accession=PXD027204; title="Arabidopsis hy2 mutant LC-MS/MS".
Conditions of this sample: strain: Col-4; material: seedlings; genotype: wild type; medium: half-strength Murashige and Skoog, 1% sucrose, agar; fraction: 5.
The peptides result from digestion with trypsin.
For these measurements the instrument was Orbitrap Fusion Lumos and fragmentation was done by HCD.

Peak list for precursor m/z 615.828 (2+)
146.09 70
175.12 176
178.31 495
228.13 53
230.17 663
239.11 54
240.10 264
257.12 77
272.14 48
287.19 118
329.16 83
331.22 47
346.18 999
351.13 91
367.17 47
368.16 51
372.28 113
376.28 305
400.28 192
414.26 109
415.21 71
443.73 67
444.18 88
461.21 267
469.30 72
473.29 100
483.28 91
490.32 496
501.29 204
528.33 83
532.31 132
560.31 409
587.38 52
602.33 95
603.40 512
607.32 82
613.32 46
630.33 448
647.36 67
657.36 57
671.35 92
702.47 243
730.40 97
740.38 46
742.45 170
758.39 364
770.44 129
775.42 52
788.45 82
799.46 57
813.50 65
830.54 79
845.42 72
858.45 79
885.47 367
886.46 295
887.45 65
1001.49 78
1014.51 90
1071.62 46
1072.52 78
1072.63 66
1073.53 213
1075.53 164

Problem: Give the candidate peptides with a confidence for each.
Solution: [TMT6plex]-GLC[Carbamidomethyl]PLN[Deamidated]GNR (prob. 0.99)

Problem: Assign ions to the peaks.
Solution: 175.12 [y(1)], 230.17 [cleaved tag], 272.14 [y(2)-NH3], 287.19 [b(1)], 329.16 [y(3)-NH3], 346.18 [y(3)], 372.28 [a(2)], 400.28 [b(2)], 444.18 [y(4)-NH3], 461.21 [y(4)], 532.31 [a(3)], 560.31 [b(3)], 607.32 [parent-NH3^2], 657.36 [b(4)], 671.35 [y(6)], 742.45 [a(5)], 770.44 [b(5)], 885.47 [b(6)]

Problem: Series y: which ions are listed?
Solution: y1, y3, y4 and y6.